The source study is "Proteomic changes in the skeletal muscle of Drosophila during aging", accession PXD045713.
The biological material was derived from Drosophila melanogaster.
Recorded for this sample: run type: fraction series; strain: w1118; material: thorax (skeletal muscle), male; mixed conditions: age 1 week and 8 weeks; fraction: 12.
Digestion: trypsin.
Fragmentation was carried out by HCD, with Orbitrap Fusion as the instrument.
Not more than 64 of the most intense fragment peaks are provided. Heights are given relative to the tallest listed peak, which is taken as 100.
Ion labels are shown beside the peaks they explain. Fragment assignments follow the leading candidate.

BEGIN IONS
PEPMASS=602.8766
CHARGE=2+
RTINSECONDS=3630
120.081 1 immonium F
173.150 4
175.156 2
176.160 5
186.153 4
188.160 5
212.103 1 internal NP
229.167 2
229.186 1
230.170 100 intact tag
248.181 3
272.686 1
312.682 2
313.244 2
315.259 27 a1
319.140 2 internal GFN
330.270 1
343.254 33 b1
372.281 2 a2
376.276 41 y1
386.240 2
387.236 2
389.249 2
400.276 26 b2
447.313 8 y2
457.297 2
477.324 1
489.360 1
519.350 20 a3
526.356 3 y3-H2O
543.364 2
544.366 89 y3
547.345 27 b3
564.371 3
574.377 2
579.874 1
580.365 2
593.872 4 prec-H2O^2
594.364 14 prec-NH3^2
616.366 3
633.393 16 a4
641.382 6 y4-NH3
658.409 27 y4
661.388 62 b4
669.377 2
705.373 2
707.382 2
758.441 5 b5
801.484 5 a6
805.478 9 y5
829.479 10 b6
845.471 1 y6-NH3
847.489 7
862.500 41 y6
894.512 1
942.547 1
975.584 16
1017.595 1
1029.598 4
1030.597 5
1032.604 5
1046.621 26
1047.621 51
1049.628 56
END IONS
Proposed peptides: {"[+229.1629]-LGFNPAK[+229.1629]": "firm, 99%"}
Intensity explained: 71% | Backbone bonds with an ion: 6 of 6 | Precursor neutral mass: 1203.739 Da